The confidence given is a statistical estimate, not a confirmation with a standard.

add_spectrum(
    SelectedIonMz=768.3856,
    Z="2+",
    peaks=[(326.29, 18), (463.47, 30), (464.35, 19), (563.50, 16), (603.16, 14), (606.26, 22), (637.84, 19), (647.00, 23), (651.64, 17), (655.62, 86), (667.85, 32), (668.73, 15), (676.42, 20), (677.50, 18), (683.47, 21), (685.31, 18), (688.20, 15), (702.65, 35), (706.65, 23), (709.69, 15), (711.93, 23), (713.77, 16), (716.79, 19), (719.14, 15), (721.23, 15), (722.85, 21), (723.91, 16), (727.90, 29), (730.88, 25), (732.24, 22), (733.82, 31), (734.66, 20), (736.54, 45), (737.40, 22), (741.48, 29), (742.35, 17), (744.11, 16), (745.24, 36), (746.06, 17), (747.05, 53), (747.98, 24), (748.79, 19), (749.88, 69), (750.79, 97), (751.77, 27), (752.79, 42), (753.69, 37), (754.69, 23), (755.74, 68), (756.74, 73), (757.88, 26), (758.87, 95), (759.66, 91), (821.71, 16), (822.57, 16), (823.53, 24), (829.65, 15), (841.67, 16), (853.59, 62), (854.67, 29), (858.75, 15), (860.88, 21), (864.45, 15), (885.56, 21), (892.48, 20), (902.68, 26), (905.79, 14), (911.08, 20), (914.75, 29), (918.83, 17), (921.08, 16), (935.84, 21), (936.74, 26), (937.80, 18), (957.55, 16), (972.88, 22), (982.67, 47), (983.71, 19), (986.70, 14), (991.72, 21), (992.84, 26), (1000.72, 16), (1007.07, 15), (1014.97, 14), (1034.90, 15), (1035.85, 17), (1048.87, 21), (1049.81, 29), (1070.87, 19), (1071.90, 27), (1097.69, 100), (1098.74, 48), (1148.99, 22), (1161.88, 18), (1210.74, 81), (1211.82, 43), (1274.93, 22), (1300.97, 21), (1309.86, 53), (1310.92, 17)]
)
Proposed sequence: ILVLDESDEM[+15.9949]LSR
Conf.: 99%
PTMs: oxidation on M10
Calculated mass: 1534.7549 Da
Precursor mass error: +1.2 ppm
Organism: Selaginella moellendorffii
Order not shown by the fragments: S7-D8, E9-R13
Interpreted peaks: y5 651.64 | y7 853.59 | y8 982.67 | y9 1097.69 | y10 1210.74 | y11 1309.86 | y11^2 655.62 | b8 885.56 | y7 M+1 854.67 | y8 M+1 983.71 | y9 M+1 1098.74 | y10 M+1 1211.82 | y11 M+1 1310.92

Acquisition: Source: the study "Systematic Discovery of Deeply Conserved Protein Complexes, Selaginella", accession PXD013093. Derived from Selaginella moellendorffii. Recorded for this sample: run type: fraction series; material: green tissue; extract: native protein extract, size exclusion chromatography; fraction: SEC fraction 20. Enzyme: trypsin. Measurements were performed with Orbitrap Fusion Lumos as the instrument. Low-resolution MS/MS; allow 0.5 m/z on fragment masses.